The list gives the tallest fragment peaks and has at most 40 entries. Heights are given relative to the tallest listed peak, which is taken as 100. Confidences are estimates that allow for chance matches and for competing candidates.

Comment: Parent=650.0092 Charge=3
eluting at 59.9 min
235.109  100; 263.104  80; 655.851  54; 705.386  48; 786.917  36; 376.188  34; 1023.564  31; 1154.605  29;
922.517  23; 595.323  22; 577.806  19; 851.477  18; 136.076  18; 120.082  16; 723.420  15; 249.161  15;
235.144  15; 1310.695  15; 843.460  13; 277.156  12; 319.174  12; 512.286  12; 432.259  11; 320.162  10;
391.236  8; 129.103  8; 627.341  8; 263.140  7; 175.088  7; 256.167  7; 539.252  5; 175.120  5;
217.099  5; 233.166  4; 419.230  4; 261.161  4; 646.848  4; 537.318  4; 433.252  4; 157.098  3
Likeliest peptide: DFLYVGVMTAQKYLGSR, probability 99%
Mods: none | Calculated monoisotopic mass: 1946.9924 Da | Mass error: +6.8 ppm | Backbone bonds with an ion: 14 of 16 | From protein: Chondroitin sulfate synthase 3 (CHSY3, Q70JA7)
Ions assigned: 120.082 F immonium, 129.103 internal VG-CO, 136.076 Y immonium, 157.098 internal VG, 175.120 y1, 233.166 internal FL-CO, 235.109 a2, 235.144 internal YV-CO, 249.161 internal LY-CO, 256.167 internal VGV, 261.161 internal FL, 263.104 b2, 263.140 internal YV, 277.156 internal LY, 319.174 y3, 320.162 internal YVG, 376.188 b3, 419.230 internal YVGV, 432.259 y4, 512.286 y9(2+), 539.252 b4, 577.806 y10(2+), 595.323 y5, 627.341 y11(2+), 646.848 y12-H2O(2+), 655.851 y12(2+), 705.386 y13(2+), 723.420 y6, 786.917 y14(2+), 843.460 y15(2+), 851.477 y7, 922.517 y8, 1023.564 y9, 1154.605 y10, 1310.695 y12

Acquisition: Sampled organism(s): Homo sapiens. Digestion enzyme: trypsin. Ion dissociation was performed by HCD.